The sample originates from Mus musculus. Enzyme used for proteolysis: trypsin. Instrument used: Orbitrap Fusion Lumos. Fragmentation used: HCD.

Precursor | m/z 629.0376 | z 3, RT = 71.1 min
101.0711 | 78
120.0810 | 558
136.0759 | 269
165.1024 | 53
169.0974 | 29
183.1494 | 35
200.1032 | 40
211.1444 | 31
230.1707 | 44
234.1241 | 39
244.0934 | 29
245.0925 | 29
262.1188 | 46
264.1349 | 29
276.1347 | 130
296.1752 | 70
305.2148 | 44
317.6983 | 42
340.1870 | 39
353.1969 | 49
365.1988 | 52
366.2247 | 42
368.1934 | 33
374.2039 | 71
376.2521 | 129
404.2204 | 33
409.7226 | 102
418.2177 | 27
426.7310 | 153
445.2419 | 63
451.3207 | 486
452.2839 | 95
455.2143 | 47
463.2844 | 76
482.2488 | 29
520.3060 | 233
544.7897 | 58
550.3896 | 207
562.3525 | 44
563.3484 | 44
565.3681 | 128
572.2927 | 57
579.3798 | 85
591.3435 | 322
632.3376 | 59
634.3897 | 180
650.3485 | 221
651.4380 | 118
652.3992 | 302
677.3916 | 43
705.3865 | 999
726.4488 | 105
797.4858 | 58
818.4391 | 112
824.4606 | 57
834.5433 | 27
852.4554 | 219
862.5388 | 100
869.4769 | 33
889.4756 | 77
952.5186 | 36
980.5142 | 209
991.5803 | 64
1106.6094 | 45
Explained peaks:
imm. F 120.0810
y1 451.3207
b3 652.3992
y2 550.3896
b3-H2O 634.3897
b2 565.3681
y3 651.4380
b5 862.5388
b1 452.2839
imm. Q 101.0711
b6 991.5803
internal PLED 455.2143
b7 1106.6094
cleaved tag 305.2148
internal PLE 340.1870
a5 834.5433
Best match: (+304.21)-FISPLEDQTVK(+304.21)
Match probability: 0.99
Chemical formula: C74[13C]14H143N15[15N]4O25; Theoretical neutral mass: 1884.0854 Da; Mass error: +3.0 ppm; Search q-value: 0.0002; From protein: Titin (Ttn, A2ASS6); Location: 13365-13375; Observed mass: 1884.091 Da